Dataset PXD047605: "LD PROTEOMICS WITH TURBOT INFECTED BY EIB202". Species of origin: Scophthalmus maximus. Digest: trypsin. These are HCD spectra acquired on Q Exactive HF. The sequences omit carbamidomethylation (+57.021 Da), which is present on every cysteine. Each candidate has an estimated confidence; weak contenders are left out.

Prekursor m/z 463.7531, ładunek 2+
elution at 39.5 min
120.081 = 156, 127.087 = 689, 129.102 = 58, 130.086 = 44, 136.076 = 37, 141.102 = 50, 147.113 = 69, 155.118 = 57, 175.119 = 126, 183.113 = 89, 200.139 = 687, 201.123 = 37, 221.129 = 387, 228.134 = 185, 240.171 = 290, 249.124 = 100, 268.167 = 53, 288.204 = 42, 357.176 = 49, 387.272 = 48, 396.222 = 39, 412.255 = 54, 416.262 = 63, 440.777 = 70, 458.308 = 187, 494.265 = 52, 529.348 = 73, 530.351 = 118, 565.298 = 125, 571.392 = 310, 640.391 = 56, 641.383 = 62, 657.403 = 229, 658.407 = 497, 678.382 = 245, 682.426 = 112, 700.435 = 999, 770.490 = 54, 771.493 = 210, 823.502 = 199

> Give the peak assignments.
y1 +K at 147.113, y4 +FAE at 494.265, y5 +A at 565.298, y6 +L at 678.382, b2 +TF at 249.124, y1-H2O at 129.102, y1-NH3 at 130.086, a2 at 221.129, imm(F) at 120.081

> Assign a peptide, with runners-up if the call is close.
TFLAFAEK
Match confidence: 0.99
Other candidates: none
Likely interfering peptide: NIELAVIR, 2+, precursor 464.28. Ions: y1 at 175.119, b2 at 228.134, y2 at 288.204, b3 at 357.176, y3 at 387.272, y4 at 458.308, y5 at 571.392, y6 at 700.435